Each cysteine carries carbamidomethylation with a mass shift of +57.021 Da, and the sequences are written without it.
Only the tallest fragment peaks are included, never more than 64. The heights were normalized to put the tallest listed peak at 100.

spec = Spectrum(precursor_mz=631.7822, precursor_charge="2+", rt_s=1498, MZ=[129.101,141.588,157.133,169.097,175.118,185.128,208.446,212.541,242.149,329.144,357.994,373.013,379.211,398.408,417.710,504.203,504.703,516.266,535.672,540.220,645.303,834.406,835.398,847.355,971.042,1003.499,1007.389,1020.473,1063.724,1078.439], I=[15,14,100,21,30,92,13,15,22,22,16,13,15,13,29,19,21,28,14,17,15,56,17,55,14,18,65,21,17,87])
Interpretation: ALACSDEHFGR
Chance of being right: 0.99
Also possible: none found
Formula: C52H79N17O18S
Intensity explained: 59%
Bonds covered: 7 of 10
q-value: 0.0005
Measured neutral mass: 1261.550 Da
Order taken from the database: A1-L2, S5-D6, F9-G10
Fragment assignments: 157.133 a2 | 175.118 y1 | 185.128 b2 | 379.211 y3 | 504.203 y8++ | 504.703 y8++ iso1 | 516.266 y4 | 645.303 y5 | 847.355 y7 | 1007.389 y8 | 1078.439 y9

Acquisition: Cleavage enzyme: trypsin. Acquisition instrument: Q Exactive.